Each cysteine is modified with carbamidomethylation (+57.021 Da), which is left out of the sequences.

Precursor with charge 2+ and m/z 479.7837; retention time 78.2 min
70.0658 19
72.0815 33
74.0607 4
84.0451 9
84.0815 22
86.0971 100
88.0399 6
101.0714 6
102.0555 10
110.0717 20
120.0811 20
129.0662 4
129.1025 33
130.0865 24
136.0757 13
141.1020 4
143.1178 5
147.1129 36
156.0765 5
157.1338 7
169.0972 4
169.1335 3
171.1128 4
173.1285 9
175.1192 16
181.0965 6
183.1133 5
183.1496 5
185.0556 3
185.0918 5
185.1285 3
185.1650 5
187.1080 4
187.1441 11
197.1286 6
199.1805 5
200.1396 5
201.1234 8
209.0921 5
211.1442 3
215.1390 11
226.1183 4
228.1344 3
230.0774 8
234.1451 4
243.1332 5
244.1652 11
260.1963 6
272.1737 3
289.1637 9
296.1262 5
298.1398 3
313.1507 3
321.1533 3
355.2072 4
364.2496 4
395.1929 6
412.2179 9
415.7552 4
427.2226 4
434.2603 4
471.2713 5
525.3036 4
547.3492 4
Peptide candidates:
#1 SNPLLSSLK (confidence 65%)
Annotation: 86.0971 is L/I immonium | 147.1129 is y1 | 129.1025 is y1-H2O | 130.0865 is y1-NH3 | 84.0815 is K-NH3 immonium | 70.0658 is P immonium | 412.2179 is b4 | 395.1929 is b4-NH3 | 260.1963 is y2 | 471.2713 is parent-NH3²⁺ | 547.3492 is y5 | 525.3036 is b5 | 434.2603 is y4 | 185.0556 is b2-NH3

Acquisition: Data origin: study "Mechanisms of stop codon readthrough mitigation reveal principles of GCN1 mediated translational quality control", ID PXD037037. Organisms in this study: Caenorhabditis elegans and Homo sapiens. Cleaved with trypsin. Measured on Q Exactive HF (HCD).